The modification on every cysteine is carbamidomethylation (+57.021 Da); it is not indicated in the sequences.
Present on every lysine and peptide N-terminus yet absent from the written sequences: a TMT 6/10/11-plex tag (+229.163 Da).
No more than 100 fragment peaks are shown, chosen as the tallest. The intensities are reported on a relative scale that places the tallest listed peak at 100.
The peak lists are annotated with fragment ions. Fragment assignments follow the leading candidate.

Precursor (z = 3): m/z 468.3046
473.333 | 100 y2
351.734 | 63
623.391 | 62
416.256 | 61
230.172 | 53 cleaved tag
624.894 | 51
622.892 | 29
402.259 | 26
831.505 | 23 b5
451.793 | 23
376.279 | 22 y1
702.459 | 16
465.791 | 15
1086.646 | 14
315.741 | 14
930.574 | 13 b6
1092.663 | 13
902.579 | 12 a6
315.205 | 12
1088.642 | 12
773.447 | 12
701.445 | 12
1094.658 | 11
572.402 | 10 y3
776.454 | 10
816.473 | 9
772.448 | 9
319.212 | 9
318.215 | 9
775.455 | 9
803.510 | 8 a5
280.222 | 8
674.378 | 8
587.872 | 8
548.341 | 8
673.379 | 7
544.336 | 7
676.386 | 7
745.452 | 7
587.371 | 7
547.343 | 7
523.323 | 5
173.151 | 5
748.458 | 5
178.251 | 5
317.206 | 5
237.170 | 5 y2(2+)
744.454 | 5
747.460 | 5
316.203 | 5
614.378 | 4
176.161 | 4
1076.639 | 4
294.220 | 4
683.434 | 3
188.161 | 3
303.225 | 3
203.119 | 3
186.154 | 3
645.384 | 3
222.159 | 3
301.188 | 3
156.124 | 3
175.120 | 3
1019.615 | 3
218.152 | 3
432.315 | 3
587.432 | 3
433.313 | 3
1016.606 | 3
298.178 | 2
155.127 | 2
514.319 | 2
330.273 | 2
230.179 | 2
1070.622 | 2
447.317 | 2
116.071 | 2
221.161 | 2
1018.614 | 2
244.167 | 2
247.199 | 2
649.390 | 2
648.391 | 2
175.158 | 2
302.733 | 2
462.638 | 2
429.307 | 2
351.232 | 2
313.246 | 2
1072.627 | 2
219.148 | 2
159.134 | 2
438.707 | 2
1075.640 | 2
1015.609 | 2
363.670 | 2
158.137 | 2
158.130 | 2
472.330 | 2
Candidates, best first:
- IQNFVVPK (weak, 60%)
Precursor neutral mass: 1401.892 Da

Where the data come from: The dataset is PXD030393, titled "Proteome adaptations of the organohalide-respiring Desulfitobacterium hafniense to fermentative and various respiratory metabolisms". Taxon: Desulfitobacterium hafniense DCB-2. Conditions of this sample: strain: DCB-2; material: cells; extract: OFF-Gel peptide fraction; fraction: 02. Protease used: trypsin. Spectra were acquired by HCD fragmentation; the instrument was Orbitrap Fusion Lumos.